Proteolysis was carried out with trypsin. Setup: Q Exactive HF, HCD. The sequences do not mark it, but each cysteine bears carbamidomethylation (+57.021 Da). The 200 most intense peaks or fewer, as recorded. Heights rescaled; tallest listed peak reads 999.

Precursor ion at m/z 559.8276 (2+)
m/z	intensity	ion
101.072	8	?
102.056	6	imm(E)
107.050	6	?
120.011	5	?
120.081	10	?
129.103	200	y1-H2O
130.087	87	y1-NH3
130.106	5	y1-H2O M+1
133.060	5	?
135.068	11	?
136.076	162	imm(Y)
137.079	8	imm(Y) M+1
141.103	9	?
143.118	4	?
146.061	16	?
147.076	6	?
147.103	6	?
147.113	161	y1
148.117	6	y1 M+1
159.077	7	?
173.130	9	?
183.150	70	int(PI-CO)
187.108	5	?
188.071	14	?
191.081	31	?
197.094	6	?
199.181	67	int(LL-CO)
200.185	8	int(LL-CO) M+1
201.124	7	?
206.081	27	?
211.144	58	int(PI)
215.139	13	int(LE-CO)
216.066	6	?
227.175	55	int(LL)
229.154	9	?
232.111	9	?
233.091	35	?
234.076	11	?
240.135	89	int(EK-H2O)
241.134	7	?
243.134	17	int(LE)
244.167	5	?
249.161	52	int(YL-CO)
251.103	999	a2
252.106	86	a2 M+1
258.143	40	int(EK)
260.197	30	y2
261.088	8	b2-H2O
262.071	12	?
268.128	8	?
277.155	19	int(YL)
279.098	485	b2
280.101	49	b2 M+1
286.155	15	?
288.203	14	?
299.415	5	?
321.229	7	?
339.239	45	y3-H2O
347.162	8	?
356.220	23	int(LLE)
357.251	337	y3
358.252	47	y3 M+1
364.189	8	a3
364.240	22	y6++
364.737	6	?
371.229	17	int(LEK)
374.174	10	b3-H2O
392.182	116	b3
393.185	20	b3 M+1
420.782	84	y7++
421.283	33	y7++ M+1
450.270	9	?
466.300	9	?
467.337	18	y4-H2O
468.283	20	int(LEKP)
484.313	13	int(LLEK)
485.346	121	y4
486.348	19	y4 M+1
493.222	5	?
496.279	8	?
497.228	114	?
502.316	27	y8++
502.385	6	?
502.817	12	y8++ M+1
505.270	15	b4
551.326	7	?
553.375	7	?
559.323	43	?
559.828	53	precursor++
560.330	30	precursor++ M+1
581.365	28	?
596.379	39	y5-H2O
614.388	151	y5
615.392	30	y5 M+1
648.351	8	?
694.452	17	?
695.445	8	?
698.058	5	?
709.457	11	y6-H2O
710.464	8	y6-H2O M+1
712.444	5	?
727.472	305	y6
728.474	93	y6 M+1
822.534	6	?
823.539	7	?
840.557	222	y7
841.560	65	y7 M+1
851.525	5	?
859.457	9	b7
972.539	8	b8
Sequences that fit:
1. DYLLEKPIK (prob. 0.99)
Monoisotopic mass: 1117.6383 Da
Matched intensity: 88%
Cleavages seen: 8 of 8
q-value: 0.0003
Residues whose order the peaks leave open: none